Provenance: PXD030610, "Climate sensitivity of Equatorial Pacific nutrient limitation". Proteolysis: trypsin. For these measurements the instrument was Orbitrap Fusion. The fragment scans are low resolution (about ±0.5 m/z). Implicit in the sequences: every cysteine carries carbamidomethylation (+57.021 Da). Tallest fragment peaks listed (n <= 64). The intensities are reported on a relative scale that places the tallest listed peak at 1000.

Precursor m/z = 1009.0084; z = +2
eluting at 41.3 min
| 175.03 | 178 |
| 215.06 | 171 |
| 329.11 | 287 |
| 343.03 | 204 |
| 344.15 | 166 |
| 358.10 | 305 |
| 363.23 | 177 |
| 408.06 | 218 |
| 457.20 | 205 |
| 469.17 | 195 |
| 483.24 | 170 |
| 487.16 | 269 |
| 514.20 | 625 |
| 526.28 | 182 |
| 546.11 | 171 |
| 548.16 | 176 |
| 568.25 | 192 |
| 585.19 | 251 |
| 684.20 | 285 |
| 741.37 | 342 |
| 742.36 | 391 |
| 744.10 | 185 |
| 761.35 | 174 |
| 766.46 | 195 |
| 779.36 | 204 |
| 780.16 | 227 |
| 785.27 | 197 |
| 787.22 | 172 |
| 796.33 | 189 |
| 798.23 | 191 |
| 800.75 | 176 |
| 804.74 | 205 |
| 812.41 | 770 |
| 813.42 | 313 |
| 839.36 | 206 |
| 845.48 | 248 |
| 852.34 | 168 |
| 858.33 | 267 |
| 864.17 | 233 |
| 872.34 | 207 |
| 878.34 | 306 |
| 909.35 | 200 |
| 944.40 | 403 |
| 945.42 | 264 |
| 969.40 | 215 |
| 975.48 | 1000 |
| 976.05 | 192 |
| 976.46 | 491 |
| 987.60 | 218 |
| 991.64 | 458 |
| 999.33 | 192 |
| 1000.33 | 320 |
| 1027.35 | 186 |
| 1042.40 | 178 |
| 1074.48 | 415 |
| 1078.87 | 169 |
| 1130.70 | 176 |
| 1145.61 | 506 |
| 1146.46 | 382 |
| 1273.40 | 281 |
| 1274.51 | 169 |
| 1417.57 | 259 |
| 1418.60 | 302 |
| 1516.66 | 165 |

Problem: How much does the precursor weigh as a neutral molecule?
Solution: 2016.002 Da; that is (m/z − 1.00728) times 2.

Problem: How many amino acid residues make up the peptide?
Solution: The peptide is 20 residues long.

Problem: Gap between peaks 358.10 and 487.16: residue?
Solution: The gap amounts to 129.06; the matching residue is glutamate (E) at residue mass 129.04.

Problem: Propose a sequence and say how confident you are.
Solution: {"IEDELGSQAVYAGAVGQGPR": 0.99}

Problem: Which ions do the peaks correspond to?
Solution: y1 (175.03) | y3 (329.11) | y4 (457.20) | y5 (514.20) | y7 (684.20) | y8 (741.37) | y9 (812.41) | y10 (975.48) | y11 (1074.48) | y12 (1145.61) | y15 (1417.57) | b3 (358.10) | b4 (487.16) | b8 (872.34) | b10 (1042.40) | b4-H2O (469.17) | a2 (215.06) | precursor-H2O^2 (1000.33) | y9+i (813.42) | y12+i (1146.46)

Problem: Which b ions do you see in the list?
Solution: b3, b4, b8 and b10.

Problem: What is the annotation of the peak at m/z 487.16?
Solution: The signal at m/z 487.16 is annotated b4: the first 4 residues (IEDE), charge 1+.

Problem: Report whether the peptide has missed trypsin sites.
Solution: It has none.

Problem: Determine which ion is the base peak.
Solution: m/z 975.48 is identified as y10, representing the last 10 residues (YAGAVGQGPR), charge 1+.